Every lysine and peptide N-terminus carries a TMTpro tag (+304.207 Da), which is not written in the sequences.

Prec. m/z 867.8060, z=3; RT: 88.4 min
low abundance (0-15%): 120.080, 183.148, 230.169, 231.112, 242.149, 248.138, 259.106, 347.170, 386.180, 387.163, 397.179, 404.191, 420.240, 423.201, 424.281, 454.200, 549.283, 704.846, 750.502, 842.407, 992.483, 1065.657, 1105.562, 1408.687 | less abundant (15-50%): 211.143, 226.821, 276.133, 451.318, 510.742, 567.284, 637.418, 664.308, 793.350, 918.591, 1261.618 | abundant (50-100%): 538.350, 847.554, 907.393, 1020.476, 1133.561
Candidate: DEDENLIQFQFAPLVSK
Assignment confidence: confident, 99%
Modifications: only the fixed ones
Matched intensity: 84%
Cleavages seen: 16 of 16
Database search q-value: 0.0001
Protein match: Transporter (Bd1738, Q6MM98)
Measured neutral mass: 2600.396 Da
Order not fixed by the main ion series: none
Marked peaks: 451.318 -> y1 +K; 538.350 -> y2 +S; 637.418 -> y3 +V; 750.502 -> y4 +L; 847.554 -> y5 +P; 424.281 -> y5²⁺; 918.591 -> y6 +A; 1065.657 -> y7 +F; 420.240 -> b1 +D; 549.283 -> b2 +E; 664.308 -> b3 +D; 793.350 -> b4 +E; 907.393 -> b5 +N; 1020.476 -> b6 +L; 1133.561 -> b7 +I; 1261.618 -> b8 +Q; 1408.687 -> b9 +F; 992.483 -> a6; 1105.562 -> a7; 183.148 -> internal-PL-CO; 211.143 -> internal-PL; 242.149 -> internal-IQ; 248.138 -> internal-QF-CO; 276.133 -> internal-QF; 347.170 -> internal-QFA; 404.191 -> internal-QFQ; 423.201 -> internal-FQF; 120.080 -> imm(F)

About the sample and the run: Sampled organism(s): Bdellovibrio bacteriovorus HD100. Recorded for this sample: strain: HD100 and K-12 MG1655; material: cell pellet; genotype: wild type; medium: Ca/HEPES buffer. For digestion, trypsin was used. The experiment used Orbitrap Fusion Lumos as its mass spectrometer.